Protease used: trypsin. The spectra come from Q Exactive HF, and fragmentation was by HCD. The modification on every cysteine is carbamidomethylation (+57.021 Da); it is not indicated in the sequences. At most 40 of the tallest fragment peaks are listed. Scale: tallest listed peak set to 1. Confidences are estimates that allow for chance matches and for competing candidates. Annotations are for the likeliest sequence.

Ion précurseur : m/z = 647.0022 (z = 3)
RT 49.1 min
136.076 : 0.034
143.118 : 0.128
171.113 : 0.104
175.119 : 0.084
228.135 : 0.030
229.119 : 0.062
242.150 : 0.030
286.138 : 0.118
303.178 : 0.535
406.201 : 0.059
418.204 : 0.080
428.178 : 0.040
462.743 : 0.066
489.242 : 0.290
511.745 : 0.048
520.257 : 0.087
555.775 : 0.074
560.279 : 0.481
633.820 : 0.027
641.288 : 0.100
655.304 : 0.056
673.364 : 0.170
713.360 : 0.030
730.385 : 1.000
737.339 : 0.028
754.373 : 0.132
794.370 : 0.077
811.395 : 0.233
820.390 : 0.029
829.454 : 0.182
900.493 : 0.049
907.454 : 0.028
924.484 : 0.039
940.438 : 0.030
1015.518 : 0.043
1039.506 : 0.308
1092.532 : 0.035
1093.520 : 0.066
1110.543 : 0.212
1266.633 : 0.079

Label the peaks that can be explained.
175.119 y1 +R; 303.178 y2 +Q; 418.204 y3 +D; 489.242 y4 +A; 560.279 y5 +A; 673.364 y6 +L; 730.385 y7 +G; 829.454 y8 +V; 900.493 y9 +A; 1015.518 y10 +D; 641.288 b6; 754.373 b7 +L; 811.395 b8 +G; 924.484 b9 +L; 1039.506 b10 +D; 1110.543 b11 +A; 1266.633 b13 +VG; 713.360 y7-NH3; 794.370 b8-NH3; 907.454 b9-NH3; 1092.532 b11-H2O; 1093.520 b11-NH3; 143.118 int LG-CO; 171.113 int LG; 228.135 int NL; 229.119 int LD; 242.150 int GLA; 286.138 int GLD; 428.178 int PNTD; 655.304 int PNTDNL

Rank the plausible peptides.
1. VPNTDNLGLDAVGLAADQR, 95%